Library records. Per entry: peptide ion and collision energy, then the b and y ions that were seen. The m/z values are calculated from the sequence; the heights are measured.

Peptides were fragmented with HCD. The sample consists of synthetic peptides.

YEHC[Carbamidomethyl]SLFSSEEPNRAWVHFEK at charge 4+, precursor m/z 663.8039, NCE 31
858.410|100 [y14²⁺]  642.336|70 [y10²⁺]  814.894|59 [y13²⁺]  790.319|44 [b6]  771.378|35 [y12²⁺]  706.857|34 [y11²⁺]
931.945|30 [y15²⁺]  560.283|28 [y4]  423.224|25 [y3]  677.235|19 [b5]  937.387|17 [b7]  430.172|12 [b3]
147.113|11 [y1]  276.155|8 [y2]  590.203|8 [b4]  659.351|6 [y5]  339.121|5 [b5²⁺]  916.468|4 [y7]
293.113|3 [b2]  395.663|2 [b6²⁺]  428.560|2 [y10³⁺]  458.737|2 [y7²⁺]  543.599|2 [y13³⁺]  787.367|2 [y19³⁺]
1024.419|2 [b8]  1283.664|2 [y10]  512.713|1 [b8²⁺]  572.609|1 [y14³⁺]

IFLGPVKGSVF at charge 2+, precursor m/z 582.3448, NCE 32
261.160|100 [b2]  790.446|72 [y8]  903.530|61 [y9]  166.086|42 [y1]  537.303|37 [y5]  733.424|36 [y7]
367.216|15 [y7²⁺]  899.535|13 [b9]  1050.598|10 [y10]  998.603|8 [b10]  374.244|5 [b3]  431.265|4 [b4]
636.372|4 [y6]  265.155|2 [y2]  452.269|2 [y9²⁺]  627.386|2 [b6]  812.503|2 [b8]

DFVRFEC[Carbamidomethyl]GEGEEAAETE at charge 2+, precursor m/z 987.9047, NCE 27
249.108|100 [y2]  1140.478|36 [b9]  728.296|35 [b12²⁺]  794.383|34 [b6]  148.060|33 [y1]  763.814|26 [b13²⁺]
954.414|23 [b7]  663.775|19 [b11²⁺]  518.272|16 [b4]  378.151|14 [y3]  799.333|13 [b14²⁺]  1326.542|12 [b11]
1455.584|10 [b12]  449.188|9 [y4]  1197.499|9 [b10]  263.103|8 [b2]  520.225|8 [y5]  1011.435|8 [b8]
665.341|7 [b5]  914.378|7 [b16²⁺]  599.253|6 [b10²⁺]  1526.622|5 [b13]  362.171|4 [b3]  570.743|4 [b9²⁺]
649.268|4 [y6]  863.854|4 [b15²⁺]  835.332|3 [y8]  1021.396|3 [y10]  1181.426|3 [y11]  1597.659|3 [b14]

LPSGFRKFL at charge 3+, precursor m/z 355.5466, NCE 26
476.274|100 [y8²⁺]  854.488|41 [y7]  427.748|31 [y7²⁺]  767.456|19 [y6]  467.269|6 [b8²⁺]  384.232|4 [y6²⁺]
132.102|3 [y1]  279.170|3 [y2]  710.435|2 [y5]  563.366|1 [y4]

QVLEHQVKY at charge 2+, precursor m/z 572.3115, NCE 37
607.320|100 [b5]  310.176|71 [y2]  228.134|39 [b2]  182.081|34 [y1]  674.362|30 [y5]  916.489|27 [y7]
735.378|19 [b6]  803.405|14 [y6]  537.303|11 [y4]  409.245|10 [y3]  481.775|8 [b8²⁺]  834.447|7 [b7]
337.685|6 [y5²⁺]  341.218|6 [b3]  1015.557|5 [y8]  458.748|4 [y7²⁺]  470.261|4 [b4]

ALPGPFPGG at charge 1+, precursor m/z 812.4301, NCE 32
628.309|100 [y7]  230.114|38 [y3]  474.235|10 [y5]  531.256|7 [y6]  377.182|4 [y4]  583.324|4 [b6]
741.393|2 [y8]

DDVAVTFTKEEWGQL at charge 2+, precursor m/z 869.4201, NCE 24
401.167|100 [b4]  1238.605|61 [y10]  330.130|56 [b3]  500.235|45 [b5]  990.489|35 [y8]  1137.557|32 [y9]
1235.579|29 [b11]  601.283|24 [b6]  889.441|18 [y7]  260.160|17 [y2]  503.261|16 [y4]  317.182|15 [y3]
754.393|12 [y13²⁺]  132.102|11 [y1]  711.333|11 [b12²⁺]  811.907|11 [y14²⁺]  849.399|10 [b8]  1337.674|10 [y11]
1421.658|9 [b12]  739.844|8 [b13²⁺]  231.061|7 [b2]  1106.536|7 [b10]

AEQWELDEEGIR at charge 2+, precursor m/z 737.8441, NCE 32
1146.543|100 [y9]  960.463|97 [y8]  831.421|85 [y7]  718.337|67 [y6]  329.146|55 [b3]  201.087|46 [b2]
603.310|45 [y5]  175.119|32 [y1]  345.224|29 [y3]  474.267|19 [y4]  1274.601|11 [y10]  515.225|10 [b4]
644.267|8 [b5]  288.203|3 [y2]

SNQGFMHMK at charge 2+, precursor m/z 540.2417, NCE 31
750.343|100 [y6]  202.082|48 [b2]  415.212|41 [y3]  278.153|34 [y2]  546.253|30 [y4]  147.113|29 [y1]
878.401|28 [y7]  693.321|21 [y5]  330.141|9 [b3]  802.330|7 [b7]  496.726|5 [y8²⁺]  387.162|2 [b4]

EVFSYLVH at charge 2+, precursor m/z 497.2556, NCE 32
156.077|100 [y1]  618.325|53 [y5]  255.145|47 [y2]  531.293|33 [y4]  765.393|32 [y6]  368.229|21 [y3]
229.118|18 [b2]  383.200|5 [y6²⁺]  266.150|2 [y4²⁺]

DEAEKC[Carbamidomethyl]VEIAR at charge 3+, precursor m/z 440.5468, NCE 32
747.382|100 [y6]  488.283|86 [y4]  359.240|65 [y3]  587.351|58 [y5]  245.077|55 [b2]  438.242|50 [y7²⁺]
538.282|47 [y9²⁺]  175.119|41 [y1]  246.156|37 [y2]  875.477|23 [y7]  733.282|16 [b6]  502.763|13 [y8²⁺]
316.114|7 [b3]  445.157|6 [b4]  374.195|2 [y6²⁺]  573.251|2 [b5]  602.803|2 [y10²⁺]  832.351|2 [b7]

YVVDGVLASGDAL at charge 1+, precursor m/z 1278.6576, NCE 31
534.256|100 [b5]  633.324|54 [b6]  263.139|44 [b2]  746.408|24 [b7]  477.234|22 [b4]  646.341|21 [y7]
462.219|16 [y5]  362.207|14 [b3]  533.257|14 [y6]  817.445|12 [b8]  1076.526|5 [b11]  203.139|4 [y2]
904.477|3 [b9]  318.166|2 [y3]  802.430|2 [y9]

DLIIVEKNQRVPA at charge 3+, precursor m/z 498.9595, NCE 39
229.118|100 [b2]  187.108|96 [y2]  684.379|84 [y6]  941.516|64 [y8]  812.474|52 [y7]  1040.585|42 [y9]
520.796|35 [y9²⁺]  406.741|31 [y7²⁺]  570.336|29 [y5]  471.262|26 [y8²⁺]  577.338|22 [y10²⁺]  342.202|17 [b3]
442.277|16 [y4]  633.880|8 [y11²⁺]  527.301|7 [b9²⁺]  286.176|6 [y3]  455.286|2 [b4]  1153.669|2 [y10]